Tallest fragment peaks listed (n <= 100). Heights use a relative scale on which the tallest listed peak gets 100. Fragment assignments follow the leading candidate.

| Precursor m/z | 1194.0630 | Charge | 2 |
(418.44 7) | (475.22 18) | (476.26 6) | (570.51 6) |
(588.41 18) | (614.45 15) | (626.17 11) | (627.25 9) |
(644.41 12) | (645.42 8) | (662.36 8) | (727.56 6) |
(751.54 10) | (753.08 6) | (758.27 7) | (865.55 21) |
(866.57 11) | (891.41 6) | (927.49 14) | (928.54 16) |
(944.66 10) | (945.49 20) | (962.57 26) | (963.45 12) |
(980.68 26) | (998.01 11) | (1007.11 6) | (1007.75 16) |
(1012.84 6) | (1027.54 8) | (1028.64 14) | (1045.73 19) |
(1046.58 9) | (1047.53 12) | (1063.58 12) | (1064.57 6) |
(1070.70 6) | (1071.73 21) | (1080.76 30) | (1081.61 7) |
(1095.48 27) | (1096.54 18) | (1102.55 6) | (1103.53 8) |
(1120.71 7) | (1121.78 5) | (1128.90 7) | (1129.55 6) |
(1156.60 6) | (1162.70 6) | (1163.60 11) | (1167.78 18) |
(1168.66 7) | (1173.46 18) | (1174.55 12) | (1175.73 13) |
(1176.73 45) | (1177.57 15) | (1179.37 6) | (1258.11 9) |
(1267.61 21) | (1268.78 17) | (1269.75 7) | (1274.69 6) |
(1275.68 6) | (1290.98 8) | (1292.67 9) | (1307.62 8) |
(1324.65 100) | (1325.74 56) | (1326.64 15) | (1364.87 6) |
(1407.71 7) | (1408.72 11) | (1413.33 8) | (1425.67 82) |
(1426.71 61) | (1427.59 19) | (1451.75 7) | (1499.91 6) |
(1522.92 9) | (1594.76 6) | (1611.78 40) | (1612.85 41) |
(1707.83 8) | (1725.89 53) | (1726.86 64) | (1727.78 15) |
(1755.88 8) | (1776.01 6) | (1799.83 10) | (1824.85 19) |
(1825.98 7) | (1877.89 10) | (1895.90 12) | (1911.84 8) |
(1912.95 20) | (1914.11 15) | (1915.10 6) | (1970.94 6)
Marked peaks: y4+ 418.44; y5+ +G 475.22; y6+ +I 588.41; y7+ +Y 751.54; y8+ +N 865.55; y10+ +DD 1095.48; y12+ +AT 1267.61; y13+ +G 1324.65; y14+ +T 1425.67; y15+ +W 1611.78; y16+ +N 1725.89; y17+ +V 1824.85; y18+ +S 1911.84; y19++ +T 1007.11; y20++ +F 1080.76; b6+ 662.36; b8+ +NW 962.57; b9+ +T 1063.58; b10+ +G 1120.71; b12+ +AT 1292.67; b16+ 1799.83; b17+ +I 1912.95; y6-H2O+ 570.51; y13-NH3+ 1307.62; y14-NH3+ 1408.72; y15-NH3+ 1594.76; y16-H2O+ 1707.83; y20-H2O++ 1071.73; b6-H2O+ 644.41; b8-H2O+ 944.66; b8-NH3+ 945.49; b10-H2O+ 1102.55; b10-NH3+ 1103.53; b12-H2O+ 1274.69; b17-NH3+ 1895.90; a11+ 1163.60; y8+ iso1 866.57; b8+ iso1 963.45; b9+ iso1 1064.57; y10+ iso1 1096.54; b10+ iso1 1121.78; y12+ iso1 1268.78; y13+ iso1 1325.74; y14+ iso1 1426.71; y15+ iso1 1612.85; y16+ iso1 1726.86; y17+ iso1 1825.98; b17+ iso1 1914.11
Peptide: NLFTSVNWTGATDDNYIGAAEK (confidence 0.99)
Molecular formula: C105H155N27O37
Precursor error: +1.6 ppm
Explained intensity: 64%
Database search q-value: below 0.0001
Measured neutral mass: 2386.111 Da

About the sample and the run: Species listed for the study: Bathymodiolus thermophilus and Bathymodiolus azoricus. Conditions of this sample: material: gill tissue. The digest was prepared with trypsin. Fragment m/z values are accurate only to about 0.5.